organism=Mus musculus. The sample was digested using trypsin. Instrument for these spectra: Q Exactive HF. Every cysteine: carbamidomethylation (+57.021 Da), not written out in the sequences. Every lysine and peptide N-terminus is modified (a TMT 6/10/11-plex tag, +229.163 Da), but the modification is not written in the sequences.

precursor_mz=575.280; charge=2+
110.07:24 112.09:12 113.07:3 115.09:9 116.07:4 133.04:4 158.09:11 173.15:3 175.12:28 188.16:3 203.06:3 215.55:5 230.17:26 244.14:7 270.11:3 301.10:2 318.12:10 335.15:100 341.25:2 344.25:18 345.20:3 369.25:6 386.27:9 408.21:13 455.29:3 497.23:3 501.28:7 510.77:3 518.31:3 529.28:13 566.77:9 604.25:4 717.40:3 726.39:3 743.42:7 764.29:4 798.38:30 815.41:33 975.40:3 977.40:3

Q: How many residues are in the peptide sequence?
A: Residues: 7.

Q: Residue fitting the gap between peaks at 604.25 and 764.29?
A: Measured gap 160.04 versus residue mass 160.03: a match to cysteine (C) with carbamidomethylation.

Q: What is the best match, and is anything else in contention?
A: RCPGDCR
Confidence: 0.90

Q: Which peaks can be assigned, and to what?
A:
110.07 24 unassigned
112.09 12 immonium R-NH3
113.07 3 unassigned
115.09 9 unassigned
116.07 4 unassigned
133.04 4 immonium C(cam)
158.09 11 y1-NH3
173.15 3 unassigned
175.12 28 y1
188.16 3 unassigned
203.06 3 unassigned
215.55 5 unassigned
230.17 26 tag ion
244.14 7 unassigned
270.11 3 int. PGD
301.10 2 unassigned
318.12 10 y2-NH3
335.15 100 y2
341.25 2 unassigned
344.25 18 unassigned
345.20 3 unassigned
369.25 6 unassigned
386.27 9 b1
408.21 13 b5++
455.29 3 unassigned
497.23 3 unassigned
501.28 7 unassigned
510.77 3 unassigned
518.31 3 a2
529.28 13 b2-NH3
566.77 9 p-NH3++
604.25 4 y5
717.40 3 unassigned
726.39 3 unassigned
743.42 7 unassigned
764.29 4 y6
798.38 30 b5-NH3
815.41 33 b5
975.40 3 unassigned
977.40 3 unassigned

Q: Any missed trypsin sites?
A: Yes, 1; the enzyme did not cut after R1.

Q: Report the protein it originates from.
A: Tenascin XB (Tnxb, A0A5F8MPH8), residues 514 to 520; number of other genes with the same peptide: 1.

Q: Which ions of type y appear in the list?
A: y1, y2, y5 and y6.